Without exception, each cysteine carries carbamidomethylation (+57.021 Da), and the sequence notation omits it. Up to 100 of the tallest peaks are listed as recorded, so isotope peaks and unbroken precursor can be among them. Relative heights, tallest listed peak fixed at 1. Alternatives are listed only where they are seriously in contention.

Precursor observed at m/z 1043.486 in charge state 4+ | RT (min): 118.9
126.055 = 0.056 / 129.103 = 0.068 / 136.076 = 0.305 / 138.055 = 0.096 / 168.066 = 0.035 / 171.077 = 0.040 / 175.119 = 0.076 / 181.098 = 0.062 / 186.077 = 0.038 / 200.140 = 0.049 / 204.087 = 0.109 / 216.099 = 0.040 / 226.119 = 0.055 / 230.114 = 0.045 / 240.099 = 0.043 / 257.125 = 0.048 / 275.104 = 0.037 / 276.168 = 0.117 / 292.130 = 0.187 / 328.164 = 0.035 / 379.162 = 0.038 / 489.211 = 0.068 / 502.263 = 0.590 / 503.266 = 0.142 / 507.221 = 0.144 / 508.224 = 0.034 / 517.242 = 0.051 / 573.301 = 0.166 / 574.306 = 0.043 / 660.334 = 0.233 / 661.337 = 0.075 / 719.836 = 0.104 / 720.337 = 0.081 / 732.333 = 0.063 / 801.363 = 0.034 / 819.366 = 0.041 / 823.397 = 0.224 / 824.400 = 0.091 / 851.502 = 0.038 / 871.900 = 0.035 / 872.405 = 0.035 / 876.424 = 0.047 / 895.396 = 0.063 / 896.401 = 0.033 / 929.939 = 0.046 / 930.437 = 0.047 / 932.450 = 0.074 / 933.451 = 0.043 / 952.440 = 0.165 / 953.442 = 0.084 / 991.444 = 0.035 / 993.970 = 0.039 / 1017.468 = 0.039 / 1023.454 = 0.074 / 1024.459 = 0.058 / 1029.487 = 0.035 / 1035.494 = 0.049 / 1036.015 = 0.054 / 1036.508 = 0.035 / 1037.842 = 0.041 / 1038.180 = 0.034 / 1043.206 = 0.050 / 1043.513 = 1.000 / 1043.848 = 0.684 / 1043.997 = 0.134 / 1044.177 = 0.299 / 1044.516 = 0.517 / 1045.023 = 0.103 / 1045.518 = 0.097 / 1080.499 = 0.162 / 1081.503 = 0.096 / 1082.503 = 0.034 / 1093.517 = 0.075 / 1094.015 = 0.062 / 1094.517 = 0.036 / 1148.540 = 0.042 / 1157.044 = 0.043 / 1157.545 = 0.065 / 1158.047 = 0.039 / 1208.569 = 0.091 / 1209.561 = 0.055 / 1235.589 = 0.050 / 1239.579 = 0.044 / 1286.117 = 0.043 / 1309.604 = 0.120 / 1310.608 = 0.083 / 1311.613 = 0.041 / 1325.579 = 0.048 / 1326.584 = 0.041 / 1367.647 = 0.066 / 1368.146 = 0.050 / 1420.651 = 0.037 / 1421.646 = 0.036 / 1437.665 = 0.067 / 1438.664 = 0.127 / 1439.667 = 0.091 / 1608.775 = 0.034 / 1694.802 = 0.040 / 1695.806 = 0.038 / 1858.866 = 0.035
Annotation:
175.12	y1
276.17	y2
502.26	y4
573.30	y5
660.33	y6
823.40	y7
952.44	y8
1080.50	y9
1208.57	y10
1309.60	y11
1437.67	y12
1694.80	y15
1157.04	y20 2+
292.13	b2
379.16	b3
507.22	b4
732.33	b6
895.40	b7
1023.45	b8
1325.58	b11
1438.66	b12
1858.87	b16
1148.54	y20-NH3 2+
275.10	b2-NH3
489.21	b4-H2O
1420.65	b12-H2O
216.10	int QS
226.12	int QP
230.11	int QT
257.13	int QQ
328.16	int QQA
517.24	int QPQY
136.08	immonium Y
503.27	y4 iso1
508.22	b4 iso1
574.31	y5 iso1
661.34	y6 iso1
824.40	y7 iso1
896.40	b7 iso1
953.44	y8 iso1
1024.46	b8 iso1
1081.50	y9 iso1
1082.50	y9 iso2
1157.55	y20 2+ iso1
1158.05	y20 2+ iso2
1310.61	y11 iso1
1311.61	y11 iso2
1326.58	b11 iso1
1421.65	b12-H2O iso1
1439.67	b12 iso1
1695.81	y15 iso1
Putative peptide: YQSQPQYQSTNIYTGVQQAQYSGLQTQQEYSAPETR (99%)
Modifications: none | Molecular formula: C180H268N50O65 | Calculated mass: 4169.9203 Da | Measured neutral mass: 4169.915 Da | Residues whose order the peaks leave open: Y1-Q2, P5-Q6, S9-N11, Y13-V16, Q17-Y21, S22-L24, P33-E34

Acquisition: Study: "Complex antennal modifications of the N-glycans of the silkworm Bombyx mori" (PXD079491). The sample analysed here came from Bombyx mori. Recorded for this sample: extract: HILIC glycopeptide enrichment, trypsin in-solution digest. Proteolytic enzyme: trypsin. These are HCD spectra acquired on Q Exactive HF.